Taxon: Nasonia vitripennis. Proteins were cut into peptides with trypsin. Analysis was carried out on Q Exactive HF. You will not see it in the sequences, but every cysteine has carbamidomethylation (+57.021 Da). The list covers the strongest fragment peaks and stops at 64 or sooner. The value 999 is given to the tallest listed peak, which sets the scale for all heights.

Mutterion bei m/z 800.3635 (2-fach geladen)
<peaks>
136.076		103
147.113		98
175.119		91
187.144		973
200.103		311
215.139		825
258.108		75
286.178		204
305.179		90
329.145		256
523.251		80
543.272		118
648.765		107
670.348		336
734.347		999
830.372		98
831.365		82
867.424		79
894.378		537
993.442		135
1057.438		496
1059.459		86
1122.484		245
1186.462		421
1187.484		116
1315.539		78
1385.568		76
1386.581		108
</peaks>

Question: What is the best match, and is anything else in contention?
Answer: TLAQEYCPNAM(+15.99)SAK
Certainty: almost certain

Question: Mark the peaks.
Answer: 734.347 (y7) | 187.144 (a2) | 215.139 (b2) | 894.378 (y8) | 1057.438 (y9) | 670.348 (y7-CH4SO) | 200.103 (AQ internal) | 329.145 (AQE internal) | 1122.484 (y10-CH4SO) | 286.178 (b3) | 993.442 (y9-CH4SO) | 543.272 (b5) | 1386.581 (y12 M+1) | 648.765 (y11-H2O(2+)) | 136.076 (immonium Y) | 147.113 (y1) | 305.179 (y3) | 1059.459 (b9-H2O) | 523.251 (y5) | 1385.568 (y12) | 258.108 (QE internal)

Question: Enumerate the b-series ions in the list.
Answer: b2, b3 and b5.

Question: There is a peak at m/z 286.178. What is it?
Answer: m/z 286.178 = b3; the first 3 residues (TLA), charge 1+.

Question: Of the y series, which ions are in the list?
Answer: y1, y3, y5, y7, y8, y9 and y12.